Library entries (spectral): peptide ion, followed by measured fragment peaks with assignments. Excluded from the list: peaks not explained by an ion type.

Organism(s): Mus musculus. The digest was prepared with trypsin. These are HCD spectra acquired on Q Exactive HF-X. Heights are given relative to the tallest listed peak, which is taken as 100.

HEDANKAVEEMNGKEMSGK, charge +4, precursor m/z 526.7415
147.11 27 y1
171.11 24 internal AV
186.12 26 y2-H2O
201.12 39 internal VE-CO
204.13 45 y2
229.12 40 internal VE
231.10 23 internal EE-CO
239.11 25 a2
249.10 18 b2-H2O
259.09 28 internal EE
267.11 65 b2
291.17 65 y3
339.15 23 b6-H2O++
339.65 99 b6-NH3++
358.16 23 internal VEE
364.13 30 b3-H2O
368.69 21 y7++
374.67 100 b7-H2O++
375.17 55 b10+++
382.14 65 b3
383.68 77 b7++
422.21 59 y4
425.71 17 y8++
433.21 29 b8++
453.17 74 b4
491.23 29 y9++
513.24 17 y14+++
522.49 54 precursor-NH3++++
533.24 25 y5-H2O
546.74 29 y10-H2O++
551.25 91 y5
555.75 34 y10++
562.26 29 b10++
567.22 86 b5
611.27 67 y11-H2O++
611.76 46 y11-NH3++
620.27 84 y11++
656.30 16 y18+++
669.80 89 y12++
678.29 15 b6-NH3
695.31 36 b6
705.32 65 y13++
736.37 63 y7
748.33 23 b7-H2O
833.38 24 y8-NH3
850.41 75 y8
981.45 49 y9
1110.48 38 y10
1239.53 20 y11
Match probability: 99%

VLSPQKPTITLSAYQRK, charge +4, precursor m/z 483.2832
136.08 29 Y immonium
185.16 100 a2
213.16 40 b2
376.71 16 y6++
431.27 15 y3
544.31 24 y14+++
573.33 28 y15+++
594.33 47 y4
639.36 45 y11++
665.38 35 y5
703.41 21 y12++
752.41 93 y6
865.49 32 y7
966.54 29 y8
1277.72 17 y11
Match probability: 99%

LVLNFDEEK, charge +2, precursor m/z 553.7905
84.04 7 E-H2O immonium
84.08 22 K-NH3 immonium
86.10 100 L/I immonium
102.06 8 E immonium
120.08 22 F immonium
129.10 53 y1-H2O
130.09 11 y1-NH3
147.11 19 y1
185.16 53 a2
213.16 24 b2
228.13 6 internal LN
276.15 3 y2
405.20 3 y3
520.23 5 y4
667.29 7 y5
781.33 9 y6
894.42 22 y7
993.48 3 y8
Match probability: 99%